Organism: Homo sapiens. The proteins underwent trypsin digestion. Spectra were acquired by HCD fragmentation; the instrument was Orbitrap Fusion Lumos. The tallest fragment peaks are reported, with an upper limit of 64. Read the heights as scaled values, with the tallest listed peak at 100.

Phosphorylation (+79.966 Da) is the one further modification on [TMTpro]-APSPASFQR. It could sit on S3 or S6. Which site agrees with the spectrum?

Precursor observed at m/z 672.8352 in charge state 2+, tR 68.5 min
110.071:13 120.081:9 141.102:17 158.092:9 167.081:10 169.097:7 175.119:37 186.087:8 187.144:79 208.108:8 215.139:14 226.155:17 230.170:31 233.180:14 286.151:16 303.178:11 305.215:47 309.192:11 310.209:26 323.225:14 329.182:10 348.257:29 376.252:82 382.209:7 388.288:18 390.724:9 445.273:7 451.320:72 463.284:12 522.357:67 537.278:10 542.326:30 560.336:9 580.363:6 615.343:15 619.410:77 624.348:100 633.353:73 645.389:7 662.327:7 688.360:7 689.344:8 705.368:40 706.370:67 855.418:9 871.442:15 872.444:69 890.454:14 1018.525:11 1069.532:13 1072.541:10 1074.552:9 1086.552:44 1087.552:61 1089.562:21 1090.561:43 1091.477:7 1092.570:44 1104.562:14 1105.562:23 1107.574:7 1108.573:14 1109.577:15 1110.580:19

The site that agrees with y4 at 537.278 and y6 at 705.368 is S3 and not S6. Position of the modification: S3. Written out: [TMTpro]-APS[Phospho]PASFQR.

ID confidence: 0.99
What each peak is: F immonium = 120.08; y1-NH3 = 158.09; y1 = 175.12; y2-NH3 = 286.15; y2 = 303.18; cleaved tag = 305.22; a1 = 348.26; b1 = 376.25; y4 = 537.28; b3-H3PO4 = 542.33; y6 = 705.37; y8-H3PO4 = 871.44